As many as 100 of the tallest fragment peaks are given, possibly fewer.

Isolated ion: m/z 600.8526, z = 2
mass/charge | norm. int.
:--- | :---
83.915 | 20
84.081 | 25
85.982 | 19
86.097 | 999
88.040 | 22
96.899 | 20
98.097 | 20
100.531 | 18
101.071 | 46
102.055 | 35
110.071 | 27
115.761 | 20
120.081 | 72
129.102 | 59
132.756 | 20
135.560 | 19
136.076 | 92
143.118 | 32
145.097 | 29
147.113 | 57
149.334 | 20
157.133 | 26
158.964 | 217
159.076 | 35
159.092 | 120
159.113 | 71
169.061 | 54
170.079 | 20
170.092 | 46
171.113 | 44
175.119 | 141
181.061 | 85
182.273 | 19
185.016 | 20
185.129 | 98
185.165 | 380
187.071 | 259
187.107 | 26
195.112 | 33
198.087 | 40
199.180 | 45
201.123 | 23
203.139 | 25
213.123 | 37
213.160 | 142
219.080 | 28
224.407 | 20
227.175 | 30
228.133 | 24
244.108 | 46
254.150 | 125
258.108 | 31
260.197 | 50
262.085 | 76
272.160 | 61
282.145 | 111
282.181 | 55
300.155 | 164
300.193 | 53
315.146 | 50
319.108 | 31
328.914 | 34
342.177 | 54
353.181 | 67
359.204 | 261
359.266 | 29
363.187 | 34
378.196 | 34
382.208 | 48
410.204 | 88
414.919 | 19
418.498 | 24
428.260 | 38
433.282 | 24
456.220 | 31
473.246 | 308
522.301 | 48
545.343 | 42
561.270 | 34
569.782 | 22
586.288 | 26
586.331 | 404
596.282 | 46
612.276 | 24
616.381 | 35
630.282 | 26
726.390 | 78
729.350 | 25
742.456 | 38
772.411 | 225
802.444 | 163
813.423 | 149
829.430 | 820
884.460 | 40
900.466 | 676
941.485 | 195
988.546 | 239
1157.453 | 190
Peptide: LVSVGEAWVLK
Match probability: 99%
PTMs: none
Chemical formula: C57H93N13O15
Intensity explained: 27%
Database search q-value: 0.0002
Protein match: Peptidyl-prolyl cis-trans isomerase (NVIE_012080, A0A060HPH9)
Precursor neutral mass: 1199.691 Da
Residues whose order the peaks leave open: L1-V2, G5-E6
Explained peaks: 86.10: immonium L/I | 185.17: a2 | 988.55: y9 | 802.44: y7 | 213.16: b2 | 159.09: immonium W | 129.10: y1-H2O | 147.11: y1 | 282.18: b3-H2O | 300.19: b3 | 260.20: y2 | 545.34: y4 | 616.38: y5 | 102.06: immonium E | 258.11: internal GEA | 359.27: y3 | 84.08: immonium K-NH3

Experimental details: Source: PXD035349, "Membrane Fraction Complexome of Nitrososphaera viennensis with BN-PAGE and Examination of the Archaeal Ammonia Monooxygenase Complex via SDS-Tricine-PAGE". The sample was obtained from Nitrososphaera viennensis EN76. The sample: strain: EN76; material: membrane fraction; medium: freshwater medium with ammonium chloride and pyruvate; setting: continuous bioreactor culture; extract: n-dodecyl-beta-D-maltoside solubilised membrane proteins, gel bands. Protein digestion was performed with trypsin. Acquired on Q Exactive HF. Processing: isotope clusters collapsed and converted to charge 1; other peaks left as measured.